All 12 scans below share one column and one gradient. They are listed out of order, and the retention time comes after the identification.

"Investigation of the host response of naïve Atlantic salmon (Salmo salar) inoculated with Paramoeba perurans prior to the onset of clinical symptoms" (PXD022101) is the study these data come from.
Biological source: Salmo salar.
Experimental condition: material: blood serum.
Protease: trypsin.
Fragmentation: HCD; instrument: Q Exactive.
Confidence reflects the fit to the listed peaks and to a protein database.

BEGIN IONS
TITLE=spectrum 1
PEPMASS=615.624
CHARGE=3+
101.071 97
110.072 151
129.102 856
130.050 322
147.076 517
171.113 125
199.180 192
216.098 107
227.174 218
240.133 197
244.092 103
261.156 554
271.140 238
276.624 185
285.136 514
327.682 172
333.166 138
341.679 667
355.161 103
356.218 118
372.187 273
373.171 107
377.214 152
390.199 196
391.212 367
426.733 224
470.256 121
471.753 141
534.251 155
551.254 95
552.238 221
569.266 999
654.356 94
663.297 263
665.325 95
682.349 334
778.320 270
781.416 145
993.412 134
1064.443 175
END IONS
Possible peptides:
#1 KESSHIVASQDEKDGSQ, 0.99
Peak identities:
147.076 → y1
534.251 → y5
663.297 → y6
778.320 → y7
993.412 → y9
1064.443 → y10
569.266 → b5
285.136 → b5²⁺
682.349 → b6
341.679 → b6²⁺
781.416 → b7
391.212 → b7²⁺
426.733 → b8²⁺
130.050 → y1-NH3
216.098 → y2-H2O
240.133 → b2-H2O
551.254 → b5-H2O
552.238 → b5-NH3
276.624 → b5-NH3²⁺
665.325 → b6-NH3
333.166 → b6-NH3²⁺
654.356 → a6
171.113 → VA internal
244.092 → QD internal
355.161 → DEK-H2O internal
373.171 → DEK internal
101.071 → imm Q
110.072 → imm H
tR = 8.3 min

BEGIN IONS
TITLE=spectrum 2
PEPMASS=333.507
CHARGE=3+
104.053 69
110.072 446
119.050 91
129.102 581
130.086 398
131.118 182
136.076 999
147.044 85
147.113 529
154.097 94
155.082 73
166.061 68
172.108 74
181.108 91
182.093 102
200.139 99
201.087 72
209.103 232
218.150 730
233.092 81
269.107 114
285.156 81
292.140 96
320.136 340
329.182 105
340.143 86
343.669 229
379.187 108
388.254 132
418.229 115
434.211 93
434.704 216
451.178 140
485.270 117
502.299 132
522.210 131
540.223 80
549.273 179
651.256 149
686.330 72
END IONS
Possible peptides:
#1 LQAHMAEAK, 0.99
Peak identities:
147.113 → y1
218.150 → y2
418.229 → y4
549.273 → y5
686.330 → y6
343.669 → y6²⁺
379.187 → y7²⁺
129.102 → y1-H2O
130.086 → y1-NH3
200.139 → y2-H2O
329.182 → y3-H2O
434.211 → y8-H2O²⁺
434.704 → y8-NH3²⁺
181.108 → AH-CO internal
201.087 → AE internal
209.103 → AH internal
269.107 → HM internal
340.143 → AHM internal
104.053 → imm M
110.072 → imm H
tR = 9.5 min

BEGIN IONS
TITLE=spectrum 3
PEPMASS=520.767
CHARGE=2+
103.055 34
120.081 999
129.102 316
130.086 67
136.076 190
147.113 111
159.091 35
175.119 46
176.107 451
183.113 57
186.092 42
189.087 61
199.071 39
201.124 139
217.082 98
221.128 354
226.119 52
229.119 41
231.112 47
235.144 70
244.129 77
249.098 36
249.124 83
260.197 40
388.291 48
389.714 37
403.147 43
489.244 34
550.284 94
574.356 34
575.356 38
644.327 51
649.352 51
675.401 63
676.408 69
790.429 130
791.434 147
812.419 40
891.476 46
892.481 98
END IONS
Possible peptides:
#1 EVYVSTQSK, 0.99
Peak identities:
147.113 → y1
550.284 → y5
649.352 → y6
812.419 → y7
229.119 → b2
129.102 → y1-H2O
130.086 → y1-NH3
201.124 → a2
136.076 → imm Y
Likely co-fragmented peptide: FTDTADKIK/2 at m/z 519.78, with b2 249.124, y2 260.197, y3 388.291, y5 574.356, y6 675.401, y7 790.429, y8 891.476
tR = 12.6 min

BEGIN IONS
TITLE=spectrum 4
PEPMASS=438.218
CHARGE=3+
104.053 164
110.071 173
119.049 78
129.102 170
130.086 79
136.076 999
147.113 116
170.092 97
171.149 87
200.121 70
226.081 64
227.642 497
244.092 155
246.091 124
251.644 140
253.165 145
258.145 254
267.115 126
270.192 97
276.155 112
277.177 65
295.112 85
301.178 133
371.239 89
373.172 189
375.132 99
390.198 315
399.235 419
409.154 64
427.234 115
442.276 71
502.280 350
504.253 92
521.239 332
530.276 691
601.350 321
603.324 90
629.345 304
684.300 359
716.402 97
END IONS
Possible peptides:
#1 IREMVYMNEK, 0.99
Peak identities:
147.113 → y1
276.155 → y2
390.198 → y3
521.239 → y4
684.300 → y5
270.192 → b2
399.235 → b3
200.121 → b3²⁺
530.276 → b4
629.345 → b5
129.102 → y1-H2O
130.086 → y1-NH3
258.145 → y2-H2O
373.172 → y3-NH3
253.165 → b2-NH3
371.239 → a3
502.280 → a4
601.350 → a5
226.081 → NE-H2O internal
244.092 → NE internal
246.091 → MN internal
267.115 → YM-CO internal
295.112 → YM internal
375.132 → MNE internal
409.154 → YMN internal
104.053 → imm M
136.076 → imm Y
tR = 20.5 min

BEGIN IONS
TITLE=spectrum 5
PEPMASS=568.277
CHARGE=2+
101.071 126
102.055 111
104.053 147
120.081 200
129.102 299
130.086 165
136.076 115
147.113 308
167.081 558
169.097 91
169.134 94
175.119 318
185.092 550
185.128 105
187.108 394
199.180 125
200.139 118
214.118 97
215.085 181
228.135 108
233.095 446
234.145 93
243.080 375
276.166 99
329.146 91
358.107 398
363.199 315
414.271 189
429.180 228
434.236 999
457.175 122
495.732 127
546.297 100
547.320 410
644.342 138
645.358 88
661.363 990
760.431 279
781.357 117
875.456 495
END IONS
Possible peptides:
#1 EMDVNIASTR, 0.99
Peak identities:
175.119 → y1
276.166 → y2
363.199 → y3
434.236 → y4
547.320 → y5
661.363 → y6
760.431 → y7
875.456 → y8
644.342 → y6-NH3
243.080 → b2-H2O
358.107 → b3-H2O
457.175 → b4-H2O
102.055 → a1
233.095 → a2
185.128 → IA internal
200.139 → NI-CO internal
214.118 → VN internal
228.135 → NI internal
329.146 → DVN internal
104.053 → imm M
tR = 23.7 min

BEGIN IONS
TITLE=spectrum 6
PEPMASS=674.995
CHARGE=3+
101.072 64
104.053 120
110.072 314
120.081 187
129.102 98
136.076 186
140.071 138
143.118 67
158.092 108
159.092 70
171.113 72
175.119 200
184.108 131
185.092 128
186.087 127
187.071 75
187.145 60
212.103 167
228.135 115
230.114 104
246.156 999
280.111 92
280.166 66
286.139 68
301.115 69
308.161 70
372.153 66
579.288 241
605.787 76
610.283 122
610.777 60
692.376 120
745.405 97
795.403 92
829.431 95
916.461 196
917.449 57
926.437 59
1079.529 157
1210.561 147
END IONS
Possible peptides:
#1 QTINADAVMYSHIAFDAR, 0.99
Peak identities:
175.119 → y1
246.156 → y2
579.288 → y5
692.376 → y6
829.431 → y7
916.461 → y8
1079.529 → y9
1210.561 → y10
605.787 → y10²⁺
230.114 → b2
158.092 → y1-NH3
212.103 → b2-H2O
795.403 → b8-H2O
926.437 → b9-H2O
101.072 → a1
143.118 → AV-CO internal
171.113 → AV internal
186.087 → NA internal
187.071 → AD internal
228.135 → IN internal
286.139 → DAV internal
301.115 → NAD internal
372.153 → NADA internal
104.053 → imm M
110.072 → imm H
120.081 → imm F
136.076 → imm Y
tR = 44.3 min

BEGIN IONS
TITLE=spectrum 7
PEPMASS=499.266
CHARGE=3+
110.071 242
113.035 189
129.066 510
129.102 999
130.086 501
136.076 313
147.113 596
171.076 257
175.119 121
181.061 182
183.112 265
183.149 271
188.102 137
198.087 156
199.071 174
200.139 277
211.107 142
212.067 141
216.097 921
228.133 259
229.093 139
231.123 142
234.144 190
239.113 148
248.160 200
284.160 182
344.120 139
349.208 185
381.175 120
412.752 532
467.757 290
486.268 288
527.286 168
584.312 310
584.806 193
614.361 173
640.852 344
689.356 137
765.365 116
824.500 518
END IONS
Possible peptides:
#1 TNLNNDPIKHTTK, 0.99
Peak identities:
147.113 → y1
248.160 → y2
349.208 → y3
486.268 → y4
614.361 → y5
824.500 → y7
412.752 → y7²⁺
527.286 → y9²⁺
584.312 → y10²⁺
640.852 → y11²⁺
216.097 → b2
129.102 → y1-H2O
130.086 → y1-NH3
689.356 → y12-NH3²⁺
198.087 → b2-H2O
199.071 → b2-NH3
188.102 → a2
200.139 → NL-CO internal
228.133 → NL internal
229.093 → NN internal
239.113 → HT internal
344.120 → NND internal
110.071 → imm H
tR = 11.1 min

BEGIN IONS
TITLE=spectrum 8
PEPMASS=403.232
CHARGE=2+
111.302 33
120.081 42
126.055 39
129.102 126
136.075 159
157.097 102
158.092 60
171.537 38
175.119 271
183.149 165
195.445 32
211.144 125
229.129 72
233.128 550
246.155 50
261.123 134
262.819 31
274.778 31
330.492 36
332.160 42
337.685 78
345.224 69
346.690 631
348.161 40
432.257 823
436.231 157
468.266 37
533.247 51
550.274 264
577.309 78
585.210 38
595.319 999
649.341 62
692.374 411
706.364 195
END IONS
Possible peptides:
#1 LPYSVAR, 0.98
Peak identities:
175.119 → y1
246.155 → y2
345.224 → y3
432.257 → y4
595.319 → y5
692.374 → y6
346.690 → y6²⁺
211.144 → b2
158.092 → y1-NH3
229.129 → y2-NH3
577.309 → y5-H2O
337.685 → y6-H2O²⁺
183.149 → a2
233.128 → PY-CO internal
261.123 → PY internal
136.075 → imm Y
Likely co-fragmented peptide: VGVNGFGR/2 at m/z 403.22, with b2 157.097, y4 436.231, y5 550.274, y6 649.341, y7 706.364
tR = 19.5 min

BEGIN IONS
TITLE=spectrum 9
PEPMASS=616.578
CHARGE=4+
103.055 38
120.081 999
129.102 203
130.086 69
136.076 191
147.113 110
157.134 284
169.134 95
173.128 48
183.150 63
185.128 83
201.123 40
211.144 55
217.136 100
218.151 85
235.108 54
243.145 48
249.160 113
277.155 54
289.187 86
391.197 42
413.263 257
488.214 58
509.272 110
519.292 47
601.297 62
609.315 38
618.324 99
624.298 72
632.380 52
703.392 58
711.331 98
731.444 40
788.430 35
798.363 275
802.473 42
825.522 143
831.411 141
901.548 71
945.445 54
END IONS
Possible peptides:
#1 IYNKLVAVKDFNLFSSDGYAAK, 0.99
Peak identities:
147.113 → y1
218.151 → y2
289.187 → y3
509.272 → y5
624.298 → y6
711.331 → y7
798.363 → y8
831.411 → y15²⁺
277.155 → b2
391.197 → b3
519.292 → b4
632.380 → b5
731.444 → b6
901.548 → b8
703.392 → b12²⁺
129.102 → y1-H2O
130.086 → y1-NH3
201.123 → y2-NH3
249.160 → a2
235.108 → FS internal
243.145 → NK internal
120.081 → imm F
136.076 → imm Y
tR = 41.8 min

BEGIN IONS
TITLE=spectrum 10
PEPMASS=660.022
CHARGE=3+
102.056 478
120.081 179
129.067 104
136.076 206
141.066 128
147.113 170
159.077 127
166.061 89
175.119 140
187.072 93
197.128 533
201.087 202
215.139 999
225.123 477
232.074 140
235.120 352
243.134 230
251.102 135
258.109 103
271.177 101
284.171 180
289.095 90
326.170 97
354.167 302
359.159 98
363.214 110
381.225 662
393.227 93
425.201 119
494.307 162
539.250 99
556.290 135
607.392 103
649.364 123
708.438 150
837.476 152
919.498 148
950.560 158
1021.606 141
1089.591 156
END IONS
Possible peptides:
#1 ELEAGGLTGEALETILPHK, 0.99
Peak identities:
147.113 → y1
284.171 → y2
381.225 → y3
494.307 → y4
607.392 → y5
708.438 → y6
837.476 → y7
950.560 → y8
1021.606 → y9
243.134 → b2
363.214 → y3-H2O
225.123 → b2-H2O
354.167 → b3-H2O
425.201 → b4-H2O
539.250 → b6-H2O
102.056 → a1
215.139 → a2
129.067 → AG internal
141.066 → TG-H2O internal
159.077 → TG internal
187.072 → GE internal
201.087 → EA internal
235.120 → PH internal
258.109 → EAG internal
359.159 → TGEA internal
tR = 48.7 min

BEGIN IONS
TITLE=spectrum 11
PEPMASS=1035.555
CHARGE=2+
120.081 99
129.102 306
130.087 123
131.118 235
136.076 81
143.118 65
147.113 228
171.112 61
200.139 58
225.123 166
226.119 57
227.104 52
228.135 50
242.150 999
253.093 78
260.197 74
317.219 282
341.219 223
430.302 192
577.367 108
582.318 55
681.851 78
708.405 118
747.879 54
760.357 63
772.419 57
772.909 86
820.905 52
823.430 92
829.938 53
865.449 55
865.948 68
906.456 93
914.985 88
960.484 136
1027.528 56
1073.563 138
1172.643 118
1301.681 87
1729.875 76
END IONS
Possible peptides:
#1 LQVADNKEVLHDMFLGLK, 0.99
Peak identities:
147.113 → y1
260.197 → y2
317.219 → y3
430.302 → y4
577.367 → y5
708.405 → y6
823.430 → y7
960.484 → y8
1073.563 → y9
1172.643 → y10
1301.681 → y11
772.419 → y13²⁺
829.938 → y14²⁺
1729.875 → y15
865.449 → y15²⁺
914.985 → y16²⁺
242.150 → b2
341.219 → b3
681.851 → b12²⁺
820.905 → b14²⁺
129.102 → y1-H2O
130.087 → y1-NH3
906.456 → y16-NH3²⁺
225.123 → b2-NH3
143.118 → VA-CO internal
171.112 → VA internal
200.139 → QV-CO internal
228.135 → QV internal
253.093 → HD internal
120.081 → imm F
865.948 → y15²⁺ isotope
tR = 43.8 min

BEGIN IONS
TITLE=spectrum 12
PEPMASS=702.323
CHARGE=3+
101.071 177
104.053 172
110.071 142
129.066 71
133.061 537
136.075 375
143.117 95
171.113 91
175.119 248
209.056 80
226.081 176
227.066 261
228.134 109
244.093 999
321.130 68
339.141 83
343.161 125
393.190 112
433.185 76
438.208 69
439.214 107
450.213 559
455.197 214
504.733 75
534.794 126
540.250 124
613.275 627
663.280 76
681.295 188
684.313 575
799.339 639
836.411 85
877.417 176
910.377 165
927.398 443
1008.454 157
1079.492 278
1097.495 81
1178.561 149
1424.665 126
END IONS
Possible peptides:
#1 DQVNSHPVMAVQDAYGSMR, 0.99
Peak identities:
175.119 → y1
393.190 → y3
450.213 → y4
613.275 → y5
684.313 → y6
799.339 → y7
927.398 → y8
1097.495 → y10
1424.665 → y13
244.093 → b2
343.161 → b3
681.295 → b6
877.417 → b8
439.214 → b8²⁺
1008.454 → b9
504.733 → b9²⁺
1079.492 → b10
540.250 → b10²⁺
1178.561 → b11
433.185 → y4-NH3
910.377 → y8-NH3
455.197 → y8-H2O²⁺
226.081 → b2-H2O
227.066 → b2-NH3
663.280 → b6-H2O
143.117 → AV-CO internal
171.113 → AV internal
228.134 → QV internal
321.130 → NSH-H2O internal
339.141 → NSH internal
438.208 → VNSH internal
101.071 → imm Q
104.053 → imm M
110.071 → imm H
136.075 → imm Y
tR = 31.3 min